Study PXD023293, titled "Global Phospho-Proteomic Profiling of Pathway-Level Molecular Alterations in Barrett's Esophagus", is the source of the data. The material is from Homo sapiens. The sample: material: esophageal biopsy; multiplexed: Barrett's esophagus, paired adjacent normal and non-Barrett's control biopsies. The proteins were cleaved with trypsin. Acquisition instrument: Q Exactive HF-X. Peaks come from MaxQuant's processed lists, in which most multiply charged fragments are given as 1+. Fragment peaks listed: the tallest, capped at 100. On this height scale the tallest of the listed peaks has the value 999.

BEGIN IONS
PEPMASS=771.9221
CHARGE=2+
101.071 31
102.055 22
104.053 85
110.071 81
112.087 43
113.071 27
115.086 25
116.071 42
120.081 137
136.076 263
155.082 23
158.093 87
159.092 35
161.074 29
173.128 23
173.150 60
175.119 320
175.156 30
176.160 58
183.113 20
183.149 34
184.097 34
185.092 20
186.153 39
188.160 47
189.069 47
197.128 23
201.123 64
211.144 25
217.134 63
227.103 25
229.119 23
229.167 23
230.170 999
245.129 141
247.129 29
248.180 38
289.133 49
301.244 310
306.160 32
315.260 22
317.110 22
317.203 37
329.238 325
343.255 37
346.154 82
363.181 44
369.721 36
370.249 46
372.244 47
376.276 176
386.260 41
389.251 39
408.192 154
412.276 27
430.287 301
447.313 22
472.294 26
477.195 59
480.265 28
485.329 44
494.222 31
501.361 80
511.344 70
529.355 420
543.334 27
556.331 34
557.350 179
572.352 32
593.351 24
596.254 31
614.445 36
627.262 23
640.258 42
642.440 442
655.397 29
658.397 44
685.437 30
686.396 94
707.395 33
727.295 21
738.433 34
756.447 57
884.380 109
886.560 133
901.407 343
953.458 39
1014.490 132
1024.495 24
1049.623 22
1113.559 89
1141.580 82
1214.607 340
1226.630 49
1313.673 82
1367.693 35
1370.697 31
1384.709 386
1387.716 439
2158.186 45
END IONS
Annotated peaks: 104.053 [immonium M] | 112.087 [immonium R-NH3] | 120.081 [immonium F] | 136.076 [immonium Y] | 158.093 [y1-NH3] | 161.074 [internal MG-CO] | 173.128 [internal TV-CO] | 175.119 [y1] | 183.113 [internal TV-H2O] | 183.149 [internal IP-CO] | 189.069 [internal MG] | 201.123 [internal TV] | 211.144 [internal IP] | 217.134 [internal PF-CO] | 230.170 [whole tag] | 245.129 [internal PF] | 289.133 [y2-NH3] | 301.244 [a1] | 306.160 [y2] | 329.238 [b1] | 346.154 [y3-NH3] | 363.181 [y3] | 408.192 [internal PFY] | 412.276 [b2-H2O] | 430.287 [b2] | 477.195 [y4-NH3] | 494.222 [y4] | 501.361 [a3] | 511.344 [b3-H2O] | 529.355 [b3] | 596.254 [internal PFYMG] | 614.445 [a4] | 640.258 [y5-NH3] | 642.440 [b4] | 727.295 [internal PFYMGM] | 884.380 [y7-NH3] | 886.560 [b6] | 901.407 [y7] | 1014.490 [y8] | 1049.623 [b7] | 1113.559 [y9] | 1214.607 [y10]
Proposed peptide: (+229.16)-VTVIPFYMGMR
Estimated probability: 0.99
Next best: none
Monoisotopic mass: 1541.8301 Da; Precursor mass error: -0.3 ppm; Intensity explained: 66%; Bonds covered: 9 of 10; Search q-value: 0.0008; Protein match: Polymerase delta-interacting protein 2 (POLDIP2, Q9Y2S7); Position in protein: 243-253; Measured neutral mass: 1541.830 Da; Residues whose order the peaks leave open: P5-F6